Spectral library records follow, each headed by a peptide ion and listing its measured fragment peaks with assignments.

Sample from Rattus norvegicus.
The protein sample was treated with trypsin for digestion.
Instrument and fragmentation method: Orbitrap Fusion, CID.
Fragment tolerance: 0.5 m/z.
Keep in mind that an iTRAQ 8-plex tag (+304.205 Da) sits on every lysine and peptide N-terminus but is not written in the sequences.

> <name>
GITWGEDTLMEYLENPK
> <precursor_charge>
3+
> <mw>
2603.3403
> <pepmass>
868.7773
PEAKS
548.44 100 (y2); 662.57 37 (y3); 769.41 37 (b11++); 907.51 34 (b13++); 908.02 34
851.46 32; 791.52 32 (y4); 850.97 31 (b12++); 828.10 30; 758.01 30
757.45 26; 549.45 26 (y2 isotope); 769.90 24; 1151.17 22; 1193.68 21
770.42 20; 972.01 19 (b14++); 1194.13 19; 1537.92 19 (b11); 972.50 18
851.97 18; 908.52 17; 1121.72 17; 1150.64 17; 828.53 15
1277.73 15 (b9); 1055.56 14; 1538.83 13 (b11 isotope); 1151.65 13; 774.50 12 (y4-NH3)
475.38 11 (b2); 1278.71 11 (b9 isotope); 904.61 11 (y5); 1408.87 11 (b10); 705.41 10
758.49 10; 792.52 10 (y4 isotope); 1029.51 10; 704.90 10 (b10++); 561.37 10
1029.03 10 (b15++); 1056.65 10; 535.39 10; 1030.07 10; 955.64 9
639.36 9 (b9++); 630.92 9; 451.34 9 (y1); 666.41 9; 663.47 8 (y3 isotope)
973.02 8; 1122.70 8; 639.88 8; 1185.74 8; 630.39 8 (b9-H2O++)
857.09 8; 547.42 8; 762.45 7 (b4); 850.48 7; 1194.62 7
956.15 7; 1195.17 7; 950.59 7; 857.49 7
$$$$
Certainty: confident, 99%

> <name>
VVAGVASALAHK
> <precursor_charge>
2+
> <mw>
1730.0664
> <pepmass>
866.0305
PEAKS
1327.81 100 (y11); 903.58 99; 1001.61 92 (y7); 815.89 88; 404.35 87 (b1)
1426.91 86; 1157.77 82 (y9); 1228.79 77 (y10); 1427.92 73; 903.10 71
756.98 68; 588.47 68 (y2); 857.61 67; 1328.86 67 (y11 isotope); 451.36 66 (y1)
857.11 64 (p-H2O++); 757.50 61; 574.45 60 (b3); 503.38 60 (b2); 833.62 56
816.37 55; 730.52 54 (b5); 930.63 54 (y6); 806.75 52; 823.26 52
1158.76 50 (y9 isotope); 848.58 49; 828.39 48; 1072.76 47 (b9); 829.34 45
1512.95 45; 852.34 45; 839.65 45; 1143.78 45 (b10); 801.55 44 (b6)
845.60 44; 815.56 43; 824.04 42; 1007.17 42; 1229.75 42 (y10 isotope)
848.06 41; 772.48 39 (y4); 851.72 39; 1144.77 39 (b10 isotope); 852.82 36
843.59 36 (y5); 827.97 36; 856.71 35; 1281.85 35; 850.51 34
1280.79 34 (b11); 659.45 34 (y3); 773.55 34; 822.83 34; 837.43 34
763.07 34; 855.33 33; 823.71 32; 807.08 32; 825.63 31
1007.59 31; 1513.99 31; 1047.88 31; 844.14 31
$$$$
Certainty: confident, 99%

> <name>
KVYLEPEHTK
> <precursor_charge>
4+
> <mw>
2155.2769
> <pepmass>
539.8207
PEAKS
621.41 100 (b5++); 535.42 81 (p-H2O++++); 621.88 55; 734.41 47 (b7++); 552.38 40 (y2)
458.31 35 (y5++); 531.25 35; 418.80 34 (b2++); 449.30 34; 734.91 34
530.83 33; 617.95 32; 664.33 29; 444.97 29; 405.28 28
612.08 27; 336.26 26; 369.25 25; 618.36 25; 670.43 25
451.33 25 (y1); 500.44 24 (b3++); 531.76 24; 449.78 23; 618.87 22
612.42 21; 532.98 20; 569.38 20; 665.24 20; 569.69 19
672.04 19; 670.02 19 (b6++); 528.42 18; 522.29 18; 665.93 18
534.40 17; 622.37 17; 570.05 17; 612.81 15; 529.21 15
530.28 15; 369.80 15; 345.25 15; 710.38 15 (y9++); 534.98 14
671.00 14; 489.76 14; 660.89 13 (y8++ or b6-H2O++); 666.85 13; 500.90 13
529.77 13; 620.95 13; 701.87 13; 166.09 13; 525.17 13
532.18 13; 673.21 13; 201.19 12; 527.32 12; 594.07 12
526.35 12; 506.12 12; 662.91 12; 336.72 12
$$$$
Certainty: confident, 99%